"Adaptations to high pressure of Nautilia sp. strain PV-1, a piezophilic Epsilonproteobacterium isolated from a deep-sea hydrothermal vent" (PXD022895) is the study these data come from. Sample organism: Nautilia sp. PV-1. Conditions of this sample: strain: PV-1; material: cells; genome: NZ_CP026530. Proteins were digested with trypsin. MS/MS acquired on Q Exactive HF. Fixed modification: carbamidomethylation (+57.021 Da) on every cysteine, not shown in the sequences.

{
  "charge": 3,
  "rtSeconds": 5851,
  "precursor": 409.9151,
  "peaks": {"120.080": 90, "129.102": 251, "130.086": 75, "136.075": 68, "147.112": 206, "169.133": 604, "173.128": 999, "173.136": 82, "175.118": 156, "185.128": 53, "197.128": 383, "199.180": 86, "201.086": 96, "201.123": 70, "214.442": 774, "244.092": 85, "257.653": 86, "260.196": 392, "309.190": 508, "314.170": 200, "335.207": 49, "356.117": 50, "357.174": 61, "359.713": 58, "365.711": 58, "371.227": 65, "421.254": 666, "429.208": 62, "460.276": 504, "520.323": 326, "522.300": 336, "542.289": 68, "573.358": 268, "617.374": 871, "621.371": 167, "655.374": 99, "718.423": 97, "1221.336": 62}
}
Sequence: GKNELLIAELK
Est. probability: 99%
Alternatives: none close
Mods: none
Formula: C55H98N14O17
Monoisotopic mass: 1226.7234 Da
Precursor mass error: +0.0 ppm
Cleavages seen: 6 of 10
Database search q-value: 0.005
Precursor neutral mass: 1226.723 Da
Interpreted peaks:
147.112  y1
260.196  y2
460.276  y4
573.358  y5
429.208  b4
542.289  b5
655.374  b6
129.102  y1-18
130.086  y1-17
371.227  y3-18
335.207  y6-17^2+